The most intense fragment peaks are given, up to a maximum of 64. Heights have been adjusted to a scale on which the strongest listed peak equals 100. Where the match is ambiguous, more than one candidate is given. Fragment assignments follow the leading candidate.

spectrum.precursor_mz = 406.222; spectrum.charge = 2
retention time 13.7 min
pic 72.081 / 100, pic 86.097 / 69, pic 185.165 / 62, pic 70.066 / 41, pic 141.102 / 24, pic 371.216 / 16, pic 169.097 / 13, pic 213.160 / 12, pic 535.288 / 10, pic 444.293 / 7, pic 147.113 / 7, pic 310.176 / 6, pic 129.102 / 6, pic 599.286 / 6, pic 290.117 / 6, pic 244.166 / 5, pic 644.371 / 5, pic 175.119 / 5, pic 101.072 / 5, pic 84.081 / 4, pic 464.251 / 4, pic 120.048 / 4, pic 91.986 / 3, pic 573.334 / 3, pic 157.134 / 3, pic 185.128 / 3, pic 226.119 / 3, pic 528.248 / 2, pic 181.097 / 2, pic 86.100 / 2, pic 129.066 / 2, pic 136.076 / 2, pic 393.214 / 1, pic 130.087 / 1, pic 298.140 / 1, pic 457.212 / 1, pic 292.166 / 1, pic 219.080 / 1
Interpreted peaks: 147.113 = y1 +K; 310.176 = y2 +Y; 457.212 = y3 +M(ox); 528.248 = y4 +A; 599.286 = y5 +A; 213.160 = b2 +VL; 129.102 = y1-H2O; 130.087 = y1-NH3; 292.166 = y2-H2O; 393.214 = y3-CH4SO; 464.251 = y4-CH4SO; 535.288 = y5-CH4SO; 185.165 = a2; 157.134 = LA-CO internal; 185.128 = LA internal; 219.080 = AM(ox) internal; 290.117 = AAM(ox) internal; 72.081 = imm V; 84.081 = imm K-NH3; 86.097 = imm L/I; 136.076 = imm Y
Peptide: VLAAM(ox)YK
Posterior probability: 0.99
Close rivals: none in contention
Modified residues: oxidation on M5
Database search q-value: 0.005
Order not fixed by the main ion series: V1-L2

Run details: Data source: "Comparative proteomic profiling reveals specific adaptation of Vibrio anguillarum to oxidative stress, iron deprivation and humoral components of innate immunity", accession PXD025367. The sample: organism: Vibrio anguillarum. The proteins underwent trypsin digestion. Spectra from Q Exactive, fragmentation method HCD.